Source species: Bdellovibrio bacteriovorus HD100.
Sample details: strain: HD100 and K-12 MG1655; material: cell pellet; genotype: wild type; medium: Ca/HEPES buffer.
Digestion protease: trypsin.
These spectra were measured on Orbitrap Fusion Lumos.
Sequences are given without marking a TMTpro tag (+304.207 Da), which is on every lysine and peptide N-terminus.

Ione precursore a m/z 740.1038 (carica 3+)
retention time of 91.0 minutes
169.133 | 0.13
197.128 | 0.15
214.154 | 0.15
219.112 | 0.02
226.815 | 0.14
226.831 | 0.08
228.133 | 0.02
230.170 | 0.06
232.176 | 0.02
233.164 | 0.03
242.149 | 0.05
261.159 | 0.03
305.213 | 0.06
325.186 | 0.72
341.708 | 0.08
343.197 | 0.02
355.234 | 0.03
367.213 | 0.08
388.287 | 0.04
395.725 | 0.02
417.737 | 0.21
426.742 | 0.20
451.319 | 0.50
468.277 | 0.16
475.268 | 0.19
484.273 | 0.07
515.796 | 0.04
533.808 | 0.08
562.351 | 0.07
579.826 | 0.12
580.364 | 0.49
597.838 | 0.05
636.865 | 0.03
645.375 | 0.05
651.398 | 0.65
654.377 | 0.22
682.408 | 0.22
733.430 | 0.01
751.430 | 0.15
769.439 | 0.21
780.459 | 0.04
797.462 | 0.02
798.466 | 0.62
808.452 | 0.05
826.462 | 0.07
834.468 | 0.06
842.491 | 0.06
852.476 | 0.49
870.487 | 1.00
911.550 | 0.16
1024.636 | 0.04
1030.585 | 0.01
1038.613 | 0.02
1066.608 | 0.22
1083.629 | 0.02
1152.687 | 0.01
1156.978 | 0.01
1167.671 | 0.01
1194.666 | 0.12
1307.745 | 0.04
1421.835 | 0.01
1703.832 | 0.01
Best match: YLTSTPVQLLFAEK
ID confidence: almost certain, 99%
Elemental formula: C92[13C]14H170N18[15N]4O28
Precursor error: -0.5 ppm
Share of listed intensity explained: 76%
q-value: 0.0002
Protein: Maltose/maltodextrin transport permease homologue (malF, Q6MNM0)
Taxon: Bdellovibrio bacteriovorus
Order taken from the database: L2-T3, P6-V7
Identified fragments:
169.133 → internal-PV-CO
197.128 → internal-PV
214.154 → internal-QL-CO
219.112 → internal-FA
228.133 → internal-VQ
233.164 → internal-LF-CO
242.149 → internal-QL
261.159 → internal-LF
305.213 → cleaved tag
325.186 → internal-PVQ
355.234 → internal-QLL
451.319 → y1
468.277 → b1
562.351 → y2-H2O
580.364 → y2
651.398 → y3
682.408 → b3
751.430 → b4-H2O
769.439 → b4
780.459 → y4-H2O
798.466 → y4
842.491 → a5
852.476 → b5-H2O
870.487 → b5
911.550 → y5
1024.636 → y6
1038.613 → a7
1066.608 → b7
1152.687 → y7
1194.666 → b8
1307.745 → b9